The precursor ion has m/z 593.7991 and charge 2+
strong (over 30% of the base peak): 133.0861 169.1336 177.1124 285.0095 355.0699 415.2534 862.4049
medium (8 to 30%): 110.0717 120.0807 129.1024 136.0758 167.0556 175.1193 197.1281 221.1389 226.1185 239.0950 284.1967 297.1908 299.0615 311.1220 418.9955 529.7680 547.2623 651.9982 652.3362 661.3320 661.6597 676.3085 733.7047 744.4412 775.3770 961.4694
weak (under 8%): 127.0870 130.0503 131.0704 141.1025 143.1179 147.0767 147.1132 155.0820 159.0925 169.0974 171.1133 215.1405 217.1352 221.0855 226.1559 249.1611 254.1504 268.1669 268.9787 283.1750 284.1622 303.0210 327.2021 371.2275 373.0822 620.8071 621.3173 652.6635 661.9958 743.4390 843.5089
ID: AGPVSVEAWDR, almost certain, 99%
Modified residues: none
Theoretical neutral mass: 1185.5778 Da
Mass error: +4.9 ppm
Matched intensity: 21%
Bonds covered: 7 of 10
Ions assigned: imm W = 159.0925 | y1 = 175.1193 | b3 = 226.1185 | int GPV = 254.1504 | int PVS = 284.1622 | y9++ = 529.7680 | y4 = 547.2623 | y5 = 676.3085 | y6 = 775.3770 | y7 = 862.4049 | y8 = 961.4694

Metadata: The peptides come from proteins digested with trypsin. Mass spectrometer Q Exactive, fragmentation HCD.